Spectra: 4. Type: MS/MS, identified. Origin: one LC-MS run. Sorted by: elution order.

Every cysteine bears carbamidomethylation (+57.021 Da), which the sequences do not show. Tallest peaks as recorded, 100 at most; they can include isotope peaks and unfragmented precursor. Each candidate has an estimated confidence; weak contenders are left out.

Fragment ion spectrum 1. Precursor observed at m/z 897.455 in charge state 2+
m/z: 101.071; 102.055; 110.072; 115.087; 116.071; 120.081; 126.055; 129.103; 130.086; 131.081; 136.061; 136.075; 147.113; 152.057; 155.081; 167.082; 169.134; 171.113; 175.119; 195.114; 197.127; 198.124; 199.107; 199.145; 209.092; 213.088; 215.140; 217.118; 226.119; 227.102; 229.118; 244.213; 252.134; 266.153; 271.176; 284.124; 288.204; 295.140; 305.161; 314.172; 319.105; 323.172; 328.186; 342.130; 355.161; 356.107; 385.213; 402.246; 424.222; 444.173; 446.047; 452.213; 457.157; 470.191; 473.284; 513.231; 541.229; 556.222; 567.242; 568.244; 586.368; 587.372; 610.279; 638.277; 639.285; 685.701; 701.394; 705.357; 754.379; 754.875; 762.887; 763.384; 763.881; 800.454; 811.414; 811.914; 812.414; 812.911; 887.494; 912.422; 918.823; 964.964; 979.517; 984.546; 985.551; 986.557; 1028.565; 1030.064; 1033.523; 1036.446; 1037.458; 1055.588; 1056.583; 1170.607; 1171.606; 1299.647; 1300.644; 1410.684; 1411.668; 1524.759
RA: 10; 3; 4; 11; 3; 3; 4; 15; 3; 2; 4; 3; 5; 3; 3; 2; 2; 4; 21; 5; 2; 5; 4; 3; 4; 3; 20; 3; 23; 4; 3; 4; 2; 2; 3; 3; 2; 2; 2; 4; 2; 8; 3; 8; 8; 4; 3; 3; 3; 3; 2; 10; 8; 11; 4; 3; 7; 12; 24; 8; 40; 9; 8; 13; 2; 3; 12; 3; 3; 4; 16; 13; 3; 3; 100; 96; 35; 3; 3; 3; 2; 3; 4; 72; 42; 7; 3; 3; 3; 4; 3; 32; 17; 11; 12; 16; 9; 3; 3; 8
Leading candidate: ATPPQEDAPSVDIANIR 0.99
Species: Homo sapiens
Interpreted peaks: y1 +R (175.12), y2 +I (288.20), y3 +N (402.25), y4 +A (473.28), y5 +I (586.37), y6 +D (701.39), y7 +V (800.45), y8 +S (887.49), y9 +P (984.55), y10 +A (1055.59), y11 +D (1170.61), y12 +E (1299.65), y14 +PQ (1524.76), y14(2+) (762.89), y15(2+) +P (811.41), y2-NH3 (271.18), y13-NH3 (1410.68), y13-H2O(2+) (705.36), y14-NH3(2+) (754.38), b2-H2O (155.08), b3-H2O (252.13), int(TP-CO) (171.11), int(PP) (195.11), int(PQ-CO) (198.12), int(TP) (199.11), int(PQ) (226.12), int(DI) (229.12), int(DAP) (284.12), int(PPQ) (323.17), int(VDI) (328.19), int(PQE) (355.16), int(TPPQ) (424.22), int(QEDA) (444.17), int(PPQE) (452.21), int(PQED) (470.19), int(PQEDA) (541.23), int(PPQED) (567.24), int(PPQEDA) (638.28), Imm-Q (101.07), Imm-E (102.06), int(PPQED) isotope (568.24), y5 isotope (587.37), int(PPQEDA) isotope (639.29), y14-NH3(2+) isotope (754.88), y14(2+) isotope (763.38), y14(2+) 2nd isotope (763.88), y15(2+) isotope (811.91), y15(2+) 2nd isotope (812.41), y15(2+) 3rd isotope (812.91), y9 isotope (985.55), y9 2nd isotope (986.56), y10 isotope (1056.58), y11 isotope (1171.61), y12 isotope (1300.64)

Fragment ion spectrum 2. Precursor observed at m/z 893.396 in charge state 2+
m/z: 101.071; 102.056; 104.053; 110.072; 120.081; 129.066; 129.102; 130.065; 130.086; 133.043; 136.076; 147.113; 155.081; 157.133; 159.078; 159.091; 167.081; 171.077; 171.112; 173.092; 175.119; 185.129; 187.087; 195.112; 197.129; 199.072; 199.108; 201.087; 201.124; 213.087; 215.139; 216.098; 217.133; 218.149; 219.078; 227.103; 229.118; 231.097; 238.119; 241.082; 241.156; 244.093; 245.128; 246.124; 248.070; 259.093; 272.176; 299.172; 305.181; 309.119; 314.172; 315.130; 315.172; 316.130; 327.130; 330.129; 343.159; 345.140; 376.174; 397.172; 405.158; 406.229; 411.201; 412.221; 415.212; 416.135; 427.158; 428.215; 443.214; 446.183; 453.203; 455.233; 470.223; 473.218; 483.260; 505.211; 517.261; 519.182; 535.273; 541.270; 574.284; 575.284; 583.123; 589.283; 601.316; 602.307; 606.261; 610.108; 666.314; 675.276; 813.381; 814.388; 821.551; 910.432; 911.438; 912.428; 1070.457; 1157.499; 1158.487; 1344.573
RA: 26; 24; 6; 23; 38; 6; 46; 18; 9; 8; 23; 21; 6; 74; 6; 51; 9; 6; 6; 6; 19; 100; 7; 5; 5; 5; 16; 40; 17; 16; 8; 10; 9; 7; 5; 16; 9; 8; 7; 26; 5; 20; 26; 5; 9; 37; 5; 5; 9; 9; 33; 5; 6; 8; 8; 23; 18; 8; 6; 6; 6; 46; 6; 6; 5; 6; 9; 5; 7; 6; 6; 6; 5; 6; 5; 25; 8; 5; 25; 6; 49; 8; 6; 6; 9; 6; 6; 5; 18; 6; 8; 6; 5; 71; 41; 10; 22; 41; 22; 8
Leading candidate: LAEEWSCPFMETSAK 0.99
Species: Homo sapiens
Interpreted peaks: y1 +K (147.11), y2 +A (218.15), y3 +S (305.18), y4 +T (406.23), y5 +E (535.27), y6 +M (666.31), y7 +F (813.38), y8 +P (910.43), y9 +C (1070.46), y10 +S (1157.50), b2 +LA (185.13), b3 +E (314.17), b4 +E (443.21), y1-H2O (129.10), y1-NH3 (130.09), y2-NH3 (201.12), y5-H2O (517.26), a2 (157.13), int(SA) (159.08), int(AE-CO) (173.09), int(AE) (201.09), int(ET-H2O) (213.09), int(PF-CO) (217.13), int(ET) (231.10), int(EE-H2O) (241.08), int(PF) (245.13), int(SC) (248.07), int(EE) (259.09), int(EW) (316.13), int(AEE) (330.13), int(CPF) (405.16), int(PFME) (505.21), int(PFMET) (606.26), Imm-E (102.06), Imm-M (104.05), Imm-F (120.08), Imm-C(cam) (133.04), Imm-W (159.09), b3 isotope (315.17), y7 isotope (814.39), y8 isotope (911.44)

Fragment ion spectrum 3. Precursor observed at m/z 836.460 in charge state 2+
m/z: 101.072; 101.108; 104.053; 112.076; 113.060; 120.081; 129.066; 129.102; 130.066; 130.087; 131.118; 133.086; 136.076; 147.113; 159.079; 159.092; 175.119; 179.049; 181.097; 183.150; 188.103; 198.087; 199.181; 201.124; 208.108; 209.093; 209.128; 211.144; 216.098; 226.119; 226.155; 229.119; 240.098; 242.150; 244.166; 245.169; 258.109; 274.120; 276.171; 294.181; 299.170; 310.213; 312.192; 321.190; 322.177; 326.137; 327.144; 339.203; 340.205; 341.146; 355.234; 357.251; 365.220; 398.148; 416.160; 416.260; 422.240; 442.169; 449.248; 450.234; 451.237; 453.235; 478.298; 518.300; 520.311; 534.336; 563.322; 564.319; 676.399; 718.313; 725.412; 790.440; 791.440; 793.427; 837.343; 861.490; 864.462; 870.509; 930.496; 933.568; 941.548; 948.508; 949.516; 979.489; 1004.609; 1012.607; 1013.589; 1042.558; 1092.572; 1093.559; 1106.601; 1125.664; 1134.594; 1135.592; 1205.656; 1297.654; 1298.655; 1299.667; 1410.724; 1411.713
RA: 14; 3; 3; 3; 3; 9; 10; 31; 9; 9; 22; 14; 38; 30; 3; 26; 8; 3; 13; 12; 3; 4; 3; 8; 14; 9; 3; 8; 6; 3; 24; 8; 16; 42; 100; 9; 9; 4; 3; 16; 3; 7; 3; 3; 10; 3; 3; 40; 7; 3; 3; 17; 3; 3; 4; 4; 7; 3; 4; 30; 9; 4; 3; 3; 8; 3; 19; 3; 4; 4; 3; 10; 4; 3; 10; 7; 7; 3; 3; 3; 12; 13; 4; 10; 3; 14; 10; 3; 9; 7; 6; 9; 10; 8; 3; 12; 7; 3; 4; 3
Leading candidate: QPLQLLDASWYLPK 0.99
Species: Homo sapiens
Interpreted peaks: y1 +K (147.11), y2 +P (244.17), y3 +L (357.25), y4 +Y (520.31), y6 +SW (793.43), y7 +A (864.46), y8 +D (979.49), y9 +L (1092.57), y10 +L (1205.66), b2 +QP (226.12), b3 +L (339.20), y1-H2O (129.10), y1-NH3 (130.09), y2-H2O (226.16), b2-H2O (208.11), b2-NH3 (209.09), b3-H2O (321.19), b3-NH3 (322.18), b4-H2O (449.25), b4-NH3 (450.23), b5-NH3 (563.32), b6-NH3 (676.40), b7-H2O (790.44), b8-H2O (861.49), b9-H2O (948.51), b10-H2O (1134.59), b11-H2O (1297.65), a1 (101.07), int(PL-CO) (183.15), int(LD-CO) (201.12), int(PL) (211.14), int(LD) (229.12), int(LQ) (242.15), int(SW) (274.12), int(LQL) (355.23), Imm-K (101.11), Imm-Y (136.08), Imm-W (159.09), y2 isotope (245.17), b3 isotope (340.21), b4-NH3 isotope (451.24), b7-H2O isotope (791.44), b9-H2O isotope (949.52), b10-H2O isotope (1135.59), b11-H2O isotope (1298.66), b11-H2O 2nd isotope (1299.67)

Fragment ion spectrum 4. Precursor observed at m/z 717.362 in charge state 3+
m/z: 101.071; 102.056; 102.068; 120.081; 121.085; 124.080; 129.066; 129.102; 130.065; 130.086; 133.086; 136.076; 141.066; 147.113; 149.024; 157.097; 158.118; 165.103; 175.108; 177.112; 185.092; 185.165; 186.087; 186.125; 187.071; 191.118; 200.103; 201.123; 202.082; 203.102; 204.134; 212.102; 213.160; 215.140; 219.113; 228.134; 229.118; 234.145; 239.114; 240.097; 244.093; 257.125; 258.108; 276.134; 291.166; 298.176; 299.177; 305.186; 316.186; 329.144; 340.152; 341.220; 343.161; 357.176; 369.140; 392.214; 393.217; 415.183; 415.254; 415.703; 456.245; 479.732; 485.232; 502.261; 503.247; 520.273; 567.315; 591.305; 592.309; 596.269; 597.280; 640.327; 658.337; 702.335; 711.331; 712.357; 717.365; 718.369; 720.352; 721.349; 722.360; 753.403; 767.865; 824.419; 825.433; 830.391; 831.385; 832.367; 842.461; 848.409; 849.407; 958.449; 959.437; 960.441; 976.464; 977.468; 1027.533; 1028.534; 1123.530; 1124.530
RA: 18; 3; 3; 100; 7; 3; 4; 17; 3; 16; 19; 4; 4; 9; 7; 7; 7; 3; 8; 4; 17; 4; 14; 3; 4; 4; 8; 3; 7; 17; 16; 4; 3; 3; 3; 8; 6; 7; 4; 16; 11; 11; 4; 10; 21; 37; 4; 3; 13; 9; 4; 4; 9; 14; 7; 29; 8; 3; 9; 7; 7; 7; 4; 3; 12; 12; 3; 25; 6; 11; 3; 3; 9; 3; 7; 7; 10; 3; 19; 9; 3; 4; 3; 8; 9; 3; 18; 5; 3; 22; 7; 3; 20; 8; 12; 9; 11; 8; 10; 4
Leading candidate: TTLVQDLANAFQQEAQTSGK 0.99
Species: Homo sapiens
Interpreted peaks: y1 +K (147.11), y2 +G (204.13), y3 +S (291.17), y4 +T (392.21), y5 +Q (520.27), y6 +A (591.31), y7 +E (720.35), y8 +Q (848.41), y9 +Q (976.46), y10 +F (1123.53), b2 +TT (203.10), b3 +L (316.19), b4 +V (415.25), b6 +QD (658.34), b8 +LA (842.46), b10 +NA (1027.53), y1-H2O (129.10), y1-NH3 (130.09), y2-H2O (186.13), y5-H2O (502.26), y5-NH3 (503.25), y7-H2O (702.34), y8-H2O (830.39), y8-NH3 (831.39), y8-H2O(2+) (415.70), y9-H2O (958.45), y9-NH3 (959.44), y9-H2O(2+) (479.73), b2-H2O (185.09), b3-H2O (298.18), b6-H2O (640.33), b8-NH3 (825.43), a2 (175.11), precursor(3+) (717.37), int(LV-CO) (185.17), int(AN) (186.09), int(AF-CO) (191.12), int(AQ) (200.10), int(DL-CO) (201.12), int(LV) (213.16), int(TL) (215.14), int(AF) (219.11), int(VQ) (228.13), int(DL) (229.12), int(QE-H2O) (240.10), int(QD) (244.09), int(QQ) (257.13), int(QE) (258.11), int(FQ) (276.13), int(QEA) (329.14), int(LVQ) (341.22), int(VQD) (343.16), int(QDL) (357.18), int(LVQD) (456.25), Imm-Q (101.07), Imm-E (102.06), Imm-F (120.08), Imm-F isotope (121.09), b3-H2O isotope (299.18), y4 isotope (393.22), y6 isotope (592.31), y8 isotope (849.41), y9-NH3 isotope (960.44), y9 isotope (977.47), b10 isotope (1028.53), y10 isotope (1124.53)

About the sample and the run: The sample derives from Homo sapiens. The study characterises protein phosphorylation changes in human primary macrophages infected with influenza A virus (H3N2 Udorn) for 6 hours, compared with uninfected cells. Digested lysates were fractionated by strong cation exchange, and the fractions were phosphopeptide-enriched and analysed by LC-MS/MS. HEPES/NP-40 lysis, reduction, alkylation, in-solution trypsin digestion, C18 desalting, SCX fractionation, Fe-IMAC phosphopeptide enrichment; EASY-nLC C18 nano-LC on a Q Exactive, positive-mode DDA top-10 HCD, 110 min gradient. Fragmentation mode: HCD.